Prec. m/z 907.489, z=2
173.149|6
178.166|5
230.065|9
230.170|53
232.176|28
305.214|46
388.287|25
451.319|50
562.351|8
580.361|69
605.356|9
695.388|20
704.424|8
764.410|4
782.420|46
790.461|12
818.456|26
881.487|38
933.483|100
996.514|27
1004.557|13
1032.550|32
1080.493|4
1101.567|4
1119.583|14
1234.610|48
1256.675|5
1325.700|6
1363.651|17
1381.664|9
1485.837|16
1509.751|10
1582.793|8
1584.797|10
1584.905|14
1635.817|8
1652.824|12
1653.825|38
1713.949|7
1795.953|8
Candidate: (tmtpro)-EVGK(succ)DVSDEK(tmtpro) - very likely
Elemental formula: C65[13C]14H130N14[15N]4O29 | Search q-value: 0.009 | Protein match: Citrate synthase, mitochondrial (Cs, Q9CZU6) | Position in protein: 318-327 | Organism: Mus musculus
Assignments: b(5)+ at 933.483, y(2)+ at 580.361, y(1)+ at 451.319, b(8)+ at 1234.610, cleaved tag at 305.214, y(4)+ at 782.420, y(5)+ at 881.487, b(6)+ at 1032.550, y(6)+ at 996.514, b(4)+ at 818.456, y(3)+ at 695.388, b(9)+ at 1363.651, b(7)+ at 1119.583, a(6)+ at 1004.557, a(4)+ at 790.461, a(3)+ at 562.351, y(4)-H2O+ at 764.410, b(7)-H2O+ at 1101.567

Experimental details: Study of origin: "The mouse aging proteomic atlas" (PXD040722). The sample was taken from Mus musculus. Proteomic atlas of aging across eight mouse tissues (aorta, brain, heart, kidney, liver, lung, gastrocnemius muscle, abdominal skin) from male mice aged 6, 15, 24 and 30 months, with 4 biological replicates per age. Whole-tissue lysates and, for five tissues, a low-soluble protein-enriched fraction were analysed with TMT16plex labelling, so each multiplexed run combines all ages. Sample details: strain: C57BL/6J; genotype: wild type; mixed in run: ages 6, 15, 24 and 30 months. Proteins were subjected to digestion with trypsin. Spectra were acquired on Orbitrap Fusion Lumos.